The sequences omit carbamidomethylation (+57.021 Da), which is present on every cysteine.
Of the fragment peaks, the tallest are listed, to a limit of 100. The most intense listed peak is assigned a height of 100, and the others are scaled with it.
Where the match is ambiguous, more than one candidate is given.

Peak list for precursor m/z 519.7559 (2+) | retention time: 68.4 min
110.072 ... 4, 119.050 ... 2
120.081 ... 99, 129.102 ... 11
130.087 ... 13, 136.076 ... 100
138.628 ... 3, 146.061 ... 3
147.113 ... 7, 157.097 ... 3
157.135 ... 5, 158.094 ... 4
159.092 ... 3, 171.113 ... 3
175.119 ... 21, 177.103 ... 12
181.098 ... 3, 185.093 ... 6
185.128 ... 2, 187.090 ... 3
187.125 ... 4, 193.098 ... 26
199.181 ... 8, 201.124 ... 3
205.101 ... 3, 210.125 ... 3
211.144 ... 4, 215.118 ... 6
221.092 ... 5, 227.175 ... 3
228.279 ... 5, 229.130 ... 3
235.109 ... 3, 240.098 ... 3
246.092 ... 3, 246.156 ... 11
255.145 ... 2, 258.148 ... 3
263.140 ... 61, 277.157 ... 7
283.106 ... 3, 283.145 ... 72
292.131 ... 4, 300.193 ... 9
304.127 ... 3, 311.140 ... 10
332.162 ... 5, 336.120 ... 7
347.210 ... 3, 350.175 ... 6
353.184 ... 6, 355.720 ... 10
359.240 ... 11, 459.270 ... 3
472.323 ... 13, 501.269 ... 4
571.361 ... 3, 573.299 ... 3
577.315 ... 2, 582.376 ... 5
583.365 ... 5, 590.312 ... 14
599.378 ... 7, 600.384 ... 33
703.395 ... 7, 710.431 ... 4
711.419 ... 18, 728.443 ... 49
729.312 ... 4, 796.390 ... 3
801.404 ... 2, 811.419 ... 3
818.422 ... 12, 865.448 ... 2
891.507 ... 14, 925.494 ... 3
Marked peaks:
175.119 → y1 +R
246.156 → y2 +A
459.270 → y4 +NV
590.312 → y5 +M
703.395 → y6 +I
818.422 → y7 +D
221.092 → b2 +GY
336.120 → b3 +D
158.094 → y1-NH3
229.130 → y2-NH3
193.098 → a2
136.076 → imm. Y
Candidate sequences:
- GYDIMNVAR: 0.99
Chemical formula: C44H71N13O14S; Monoisotopic mass: 1037.4964 Da; Precursor mass error: +0.8 ppm; Explained intensity: 25%; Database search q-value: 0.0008; From protein: C14orf124 protein (733038, Q1HPI3); Location: 27-35; Measured neutral mass: 1037.497 Da; Order not fixed by the main ion series: G1-Y2, N6-V7

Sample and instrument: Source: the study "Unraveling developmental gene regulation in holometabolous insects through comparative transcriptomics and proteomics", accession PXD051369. The biological material was derived from Bombyx mori. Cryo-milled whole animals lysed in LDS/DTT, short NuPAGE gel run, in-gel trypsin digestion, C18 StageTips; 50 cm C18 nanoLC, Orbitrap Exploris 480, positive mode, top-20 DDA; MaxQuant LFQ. Recorded for this sample: material: whole animal; time: pupa, day 3 post-pupation; stage: pupa. Proteins were subjected to digestion with trypsin. Run on Orbitrap Exploris 480, fragmented with HCD.